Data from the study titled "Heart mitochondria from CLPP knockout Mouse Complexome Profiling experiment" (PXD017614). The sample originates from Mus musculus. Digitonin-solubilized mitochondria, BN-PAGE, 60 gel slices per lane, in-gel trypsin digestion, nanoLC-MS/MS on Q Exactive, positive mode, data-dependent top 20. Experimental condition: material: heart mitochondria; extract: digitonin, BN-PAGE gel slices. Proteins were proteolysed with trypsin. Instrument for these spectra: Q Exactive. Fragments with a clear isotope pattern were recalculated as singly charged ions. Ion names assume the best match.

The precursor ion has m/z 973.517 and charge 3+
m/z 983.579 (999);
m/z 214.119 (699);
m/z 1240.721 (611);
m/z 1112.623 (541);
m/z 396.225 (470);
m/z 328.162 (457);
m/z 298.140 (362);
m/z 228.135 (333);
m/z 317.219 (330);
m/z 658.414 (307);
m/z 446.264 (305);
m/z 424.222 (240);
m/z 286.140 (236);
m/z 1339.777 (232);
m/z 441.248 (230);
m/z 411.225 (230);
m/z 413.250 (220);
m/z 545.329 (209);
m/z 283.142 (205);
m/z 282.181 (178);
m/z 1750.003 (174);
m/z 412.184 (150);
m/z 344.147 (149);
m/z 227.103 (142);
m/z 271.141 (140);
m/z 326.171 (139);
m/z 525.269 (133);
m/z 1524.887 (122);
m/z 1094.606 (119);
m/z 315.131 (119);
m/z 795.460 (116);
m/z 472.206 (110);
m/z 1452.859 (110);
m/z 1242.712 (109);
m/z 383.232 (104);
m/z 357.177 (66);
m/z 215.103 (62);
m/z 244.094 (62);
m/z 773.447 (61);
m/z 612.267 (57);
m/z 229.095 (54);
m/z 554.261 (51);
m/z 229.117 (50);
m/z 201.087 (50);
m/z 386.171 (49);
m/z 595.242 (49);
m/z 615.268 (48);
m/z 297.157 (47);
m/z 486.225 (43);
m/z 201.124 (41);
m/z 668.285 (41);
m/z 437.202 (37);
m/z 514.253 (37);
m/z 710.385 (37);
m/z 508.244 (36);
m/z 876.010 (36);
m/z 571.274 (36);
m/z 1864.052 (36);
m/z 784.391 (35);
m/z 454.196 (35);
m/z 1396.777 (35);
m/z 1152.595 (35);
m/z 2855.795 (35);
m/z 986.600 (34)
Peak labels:
y3 +GIK: 317.219
y4 +E: 446.264
y5 +V: 545.329
y6 +I: 658.414
y7 +D: 773.447
y9 +PI: 983.579
y10 +E: 1112.623
y11 +K: 1240.721
y12 +V: 1339.777
y13 +I: 1452.859
y16 +PEA: 1750.003
y17 +N: 1864.052
b3 +GGV: 214.119
b4 +N: 328.162
b5 +I: 441.248
b8 +EDV: 784.391
y10-H2O: 1094.606
b5-NH3: 424.222
b7-NH3: 668.285
a5: 413.250
internal AE: 201.087
internal ID-CO: 201.124
internal DV: 215.103
internal PE: 227.103
internal NI: 228.135
internal ID: 229.117
internal EN: 244.094
internal GVN: 271.141
internal DVA: 286.140
internal PEA: 298.140
internal AEN: 315.131
internal PID: 326.171
internal EDV: 344.147
internal NIE: 357.177
internal AAEN: 386.171
internal PEAI: 411.225
internal AENP: 412.184
internal NIED: 472.206
Suggested sequence: GGVNIEDVAAENPEAIVKEPIDIVEGIK
Probability: 99%
Alternatives: n/a
Modified residues: none | Chemical formula: C128H212N32O45 | Share of listed intensity explained: 79% | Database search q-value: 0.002 | Source protein: Succinate--CoA ligase [ADP-forming] subunit beta, mitochondrial (Sucla2, Q9Z2I9) | Specificity: one end was not made by the enzyme | Stretches of unproven order: G1-V3, E6-V8, A9-E11, P13-A15, P20-I21, G26-K28